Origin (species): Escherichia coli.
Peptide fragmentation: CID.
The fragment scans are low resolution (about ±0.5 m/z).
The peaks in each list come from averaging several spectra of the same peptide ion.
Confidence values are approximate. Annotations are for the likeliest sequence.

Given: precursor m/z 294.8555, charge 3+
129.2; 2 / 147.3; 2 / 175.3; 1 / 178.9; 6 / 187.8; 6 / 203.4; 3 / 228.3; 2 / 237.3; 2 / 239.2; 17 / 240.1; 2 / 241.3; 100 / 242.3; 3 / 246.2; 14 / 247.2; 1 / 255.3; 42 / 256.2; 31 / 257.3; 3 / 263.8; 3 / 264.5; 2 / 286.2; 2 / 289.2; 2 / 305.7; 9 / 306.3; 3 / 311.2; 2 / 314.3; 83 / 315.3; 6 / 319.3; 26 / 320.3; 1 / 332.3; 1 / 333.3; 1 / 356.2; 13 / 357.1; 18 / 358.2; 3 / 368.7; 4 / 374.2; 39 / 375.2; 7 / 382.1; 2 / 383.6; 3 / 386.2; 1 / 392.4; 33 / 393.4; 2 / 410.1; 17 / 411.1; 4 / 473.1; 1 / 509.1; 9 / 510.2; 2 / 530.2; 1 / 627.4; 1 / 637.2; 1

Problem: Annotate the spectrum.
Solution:
246.2	y2 +VK
374.2	y3 +Q
237.3	y4++ +V
314.3	y6++ +PG
392.4	y7++ +R
410.1	b4
509.1	b5 +V
255.3	b5++
319.3	b6++ +Q
368.7	b7++ +V
356.2	y3-H2O
357.1	y3-NH3
239.2	b2-NH3
358.2	y3-NH3 isotope
375.2	y3 isotope
411.1	b4 isotope
510.2	b5 isotope

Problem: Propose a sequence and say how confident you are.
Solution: VRPGVQVK, probability 99%

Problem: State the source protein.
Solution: Multidrug efflux pump subunit AcrA (acrA, P0AE06), residues 367 to 374.

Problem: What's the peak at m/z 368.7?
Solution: Peak at m/z 368.7, assigned b7++: the first 7 residues (VRPGVQV), charge 2+.